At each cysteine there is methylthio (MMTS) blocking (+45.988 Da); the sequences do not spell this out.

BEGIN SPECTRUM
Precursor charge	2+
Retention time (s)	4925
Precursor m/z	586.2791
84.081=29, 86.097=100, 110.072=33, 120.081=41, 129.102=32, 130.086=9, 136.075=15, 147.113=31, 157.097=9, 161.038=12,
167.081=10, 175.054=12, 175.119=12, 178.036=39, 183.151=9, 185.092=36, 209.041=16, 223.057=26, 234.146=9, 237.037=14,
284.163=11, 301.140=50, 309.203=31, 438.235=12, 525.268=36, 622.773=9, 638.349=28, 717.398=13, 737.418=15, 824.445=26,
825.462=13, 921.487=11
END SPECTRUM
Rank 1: CTPSVISFGSK, 99%
Monoisotopic mass: 1170.5413 Da
Bond coverage: 8 of 10
Protein match: Heat shock protein 105 kDa (HSPH1, Q92598)
Observed mass: 1170.544 Da
Order taken from the database: C1-T2, F8-G9
Fragment ions: 86.097 [imm. L/I], 120.081 [imm. F], 185.092 [PS internal], 525.268 [y5], 129.102 [y1-18], 147.113 [y1], 84.081 [imm. K-17], 638.349 [y6], 824.445 [y8], 223.057 [a2], 737.418 [y7], 438.235 [y4], 921.487 [y9], 284.163 [PSV internal], 167.081 [PS-18 internal], 130.086 [y1-17], 157.097 [PS-28 internal], 234.146 [y2]

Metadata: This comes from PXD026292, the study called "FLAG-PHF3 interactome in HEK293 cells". Organism of origin: Homo sapiens. The peptides come from proteins digested with trypsin. Acquired on Q Exactive with HCD.